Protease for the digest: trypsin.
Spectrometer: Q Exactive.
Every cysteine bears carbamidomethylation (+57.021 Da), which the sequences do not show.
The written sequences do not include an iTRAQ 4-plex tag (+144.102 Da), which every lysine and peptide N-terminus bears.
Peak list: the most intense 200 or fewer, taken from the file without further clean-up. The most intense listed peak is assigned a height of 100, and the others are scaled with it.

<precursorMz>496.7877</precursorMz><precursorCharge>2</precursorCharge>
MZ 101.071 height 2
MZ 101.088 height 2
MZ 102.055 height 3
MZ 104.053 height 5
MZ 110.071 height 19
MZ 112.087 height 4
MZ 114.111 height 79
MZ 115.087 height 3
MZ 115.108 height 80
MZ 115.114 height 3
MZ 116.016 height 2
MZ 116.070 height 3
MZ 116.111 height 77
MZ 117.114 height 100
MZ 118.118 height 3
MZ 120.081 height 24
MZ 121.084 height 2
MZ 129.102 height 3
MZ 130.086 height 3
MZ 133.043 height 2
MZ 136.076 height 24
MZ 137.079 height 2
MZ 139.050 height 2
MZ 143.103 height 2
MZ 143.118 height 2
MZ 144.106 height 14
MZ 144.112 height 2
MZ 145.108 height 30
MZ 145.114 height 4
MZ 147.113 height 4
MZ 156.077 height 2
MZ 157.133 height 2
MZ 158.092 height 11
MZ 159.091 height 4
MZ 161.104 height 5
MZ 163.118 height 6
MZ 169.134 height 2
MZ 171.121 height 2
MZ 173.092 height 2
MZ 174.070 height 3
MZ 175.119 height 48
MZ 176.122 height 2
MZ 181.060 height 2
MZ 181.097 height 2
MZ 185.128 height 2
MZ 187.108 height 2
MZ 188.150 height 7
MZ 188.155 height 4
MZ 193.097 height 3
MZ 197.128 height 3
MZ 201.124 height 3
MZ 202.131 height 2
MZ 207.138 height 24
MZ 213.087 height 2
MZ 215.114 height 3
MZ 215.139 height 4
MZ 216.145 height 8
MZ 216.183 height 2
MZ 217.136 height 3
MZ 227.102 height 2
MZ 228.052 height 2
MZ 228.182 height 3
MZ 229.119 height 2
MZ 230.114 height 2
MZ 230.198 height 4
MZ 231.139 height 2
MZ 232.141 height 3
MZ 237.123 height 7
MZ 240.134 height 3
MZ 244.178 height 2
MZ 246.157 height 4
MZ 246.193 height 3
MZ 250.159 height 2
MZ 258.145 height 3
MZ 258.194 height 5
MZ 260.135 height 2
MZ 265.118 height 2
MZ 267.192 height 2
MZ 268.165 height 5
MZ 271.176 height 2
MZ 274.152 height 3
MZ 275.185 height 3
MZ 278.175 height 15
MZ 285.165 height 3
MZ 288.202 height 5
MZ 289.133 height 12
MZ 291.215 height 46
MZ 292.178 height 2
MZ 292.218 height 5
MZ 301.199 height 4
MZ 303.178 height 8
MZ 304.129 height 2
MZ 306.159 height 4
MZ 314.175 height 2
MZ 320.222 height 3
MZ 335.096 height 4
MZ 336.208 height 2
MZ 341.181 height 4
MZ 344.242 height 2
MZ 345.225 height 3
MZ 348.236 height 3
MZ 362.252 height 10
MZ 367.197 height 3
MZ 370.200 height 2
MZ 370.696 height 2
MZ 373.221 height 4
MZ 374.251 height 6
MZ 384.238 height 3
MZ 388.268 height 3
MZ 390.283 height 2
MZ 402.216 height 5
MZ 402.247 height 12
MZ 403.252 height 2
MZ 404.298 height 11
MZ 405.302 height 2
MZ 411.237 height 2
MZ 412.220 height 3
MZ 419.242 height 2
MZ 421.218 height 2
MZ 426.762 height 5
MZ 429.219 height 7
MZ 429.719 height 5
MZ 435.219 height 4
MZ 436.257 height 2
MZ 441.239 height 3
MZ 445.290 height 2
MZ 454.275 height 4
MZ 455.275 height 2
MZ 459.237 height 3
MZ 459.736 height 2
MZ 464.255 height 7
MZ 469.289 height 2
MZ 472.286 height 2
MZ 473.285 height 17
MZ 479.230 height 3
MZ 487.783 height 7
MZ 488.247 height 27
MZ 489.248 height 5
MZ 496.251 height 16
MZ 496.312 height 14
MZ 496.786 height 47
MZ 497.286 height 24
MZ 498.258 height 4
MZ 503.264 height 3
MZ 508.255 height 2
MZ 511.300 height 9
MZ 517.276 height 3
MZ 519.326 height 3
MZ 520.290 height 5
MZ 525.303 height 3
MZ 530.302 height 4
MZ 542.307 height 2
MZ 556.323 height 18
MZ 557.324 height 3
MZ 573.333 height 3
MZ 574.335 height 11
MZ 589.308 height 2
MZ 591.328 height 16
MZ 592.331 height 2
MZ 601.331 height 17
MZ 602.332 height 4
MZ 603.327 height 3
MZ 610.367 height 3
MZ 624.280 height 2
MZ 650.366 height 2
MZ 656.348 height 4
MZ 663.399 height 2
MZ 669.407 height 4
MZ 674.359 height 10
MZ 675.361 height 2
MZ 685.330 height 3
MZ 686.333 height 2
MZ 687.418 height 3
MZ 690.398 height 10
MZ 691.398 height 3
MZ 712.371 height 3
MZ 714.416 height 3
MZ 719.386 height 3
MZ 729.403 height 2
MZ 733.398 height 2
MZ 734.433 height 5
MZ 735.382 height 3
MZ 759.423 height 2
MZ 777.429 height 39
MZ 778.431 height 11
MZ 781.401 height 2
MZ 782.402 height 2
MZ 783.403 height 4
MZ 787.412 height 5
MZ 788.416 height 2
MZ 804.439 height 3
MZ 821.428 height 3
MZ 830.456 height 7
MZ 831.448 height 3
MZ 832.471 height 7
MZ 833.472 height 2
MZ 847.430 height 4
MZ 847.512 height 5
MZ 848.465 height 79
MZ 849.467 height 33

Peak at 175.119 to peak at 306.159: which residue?
Observed 131.040, residue mass 131.040, matched to methionine (M).

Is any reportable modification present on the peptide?
Nope.

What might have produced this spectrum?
{"ASVATLMR": "99%"}

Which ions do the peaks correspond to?
y1 (175.119) | y2 (306.159) | y3 (419.242) | y4 (520.290) | y5 (591.328) | y6 (690.398) | y7 (777.429) | b1 (216.145) | b2 (303.178) | b3 (402.247) | b4 (473.285) | b5 (574.335) | b6 (687.418) | y1-NH3 (158.092) | y2-NH3 (289.133) | y3-NH3 (402.216) | y4-NH3 (503.264) | y7-H2O (759.423) | b2-H2O (285.165) | b3-H2O (384.238) | b5-H2O (556.323) | b6-H2O (669.407) | a1 (188.150) | a2 (275.185) | a3 (374.251) | a4 (445.290) | p-H2O 2+ (487.783) | p 2+ (496.786) | internal SVA-H2O (240.134) | internal SVA (258.145) | immonium M (104.053) | immonium R-NH3 (112.087) | intact tag (145.108) | reporter ion (114.111) | reporter ion (115.108) | reporter ion (115.114) | reporter ion (116.111) | reporter ion (117.114) | reporter ion M+1 (118.118) | y1 M+1 (176.122) | b3 M+1 (403.252) | p 2+ M+1 (497.286) | b5-H2O M+1 (557.324) | y5 M+1 (592.331) | y6 M+1 (691.398) | y7 M+1 (778.431)

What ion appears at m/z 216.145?
m/z 216.145 represents b1, namely the first residue (A), charge 1+.

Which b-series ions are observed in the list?
b1, b2, b3, b4, b5 and b6.

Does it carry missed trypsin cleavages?
Missed sites: 0.